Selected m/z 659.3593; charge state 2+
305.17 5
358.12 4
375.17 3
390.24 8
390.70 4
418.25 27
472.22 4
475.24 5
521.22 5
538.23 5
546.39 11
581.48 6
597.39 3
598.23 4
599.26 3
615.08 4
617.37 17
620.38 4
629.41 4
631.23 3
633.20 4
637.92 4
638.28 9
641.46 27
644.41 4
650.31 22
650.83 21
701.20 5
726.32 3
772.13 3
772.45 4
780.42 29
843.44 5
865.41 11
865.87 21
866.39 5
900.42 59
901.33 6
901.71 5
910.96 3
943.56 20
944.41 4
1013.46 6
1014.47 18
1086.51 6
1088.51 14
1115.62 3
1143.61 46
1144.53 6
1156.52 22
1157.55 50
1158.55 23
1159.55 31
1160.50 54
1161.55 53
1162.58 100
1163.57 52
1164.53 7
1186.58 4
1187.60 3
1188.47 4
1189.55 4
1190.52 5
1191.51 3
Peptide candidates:
1. (tmtpro)-LGAAYYAER, probability 99%
Modifications: a TMTpro tag on the N-terminus | Molecular formula: C54[13C]7H93N13[15N]2O17 | Error: -0.7 ppm | Share of listed intensity explained: 34% | Cleavages seen: 8 of 8 | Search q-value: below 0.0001 | Neutral mass: 1316.704 Da | Order not shown by the fragments: none
Fragment ions: y3-17 = 358.12 | y3 = 375.17 | a1 = 390.24 | b1 = 418.25 | b2 = 475.24 | y4-17 = 521.22 | y4 = 538.23 | b3 = 546.39 | b4 = 617.37 | precursor-18^2+ = 650.31 | y6 = 772.45 | b5 = 780.42 | y7 = 843.44 | y8 = 900.42 | y8 isotope = 901.33 | b6 = 943.56 | b6 isotope = 944.41 | b7 = 1014.47 | a8 = 1115.62 | b8 = 1143.61 | b8 isotope = 1144.53

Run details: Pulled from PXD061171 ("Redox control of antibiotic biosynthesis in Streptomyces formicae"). Source species: Streptomyces formicae. The sample: material: whole-cell biomass; medium: SFM agar; time: 5 days growth. Proteolytic enzyme: trypsin. Tandem mass spectra were obtained on Orbitrap Eclipse by means of CID fragmentation. Fragment masses are of low resolution, good to about 0.5 m/z.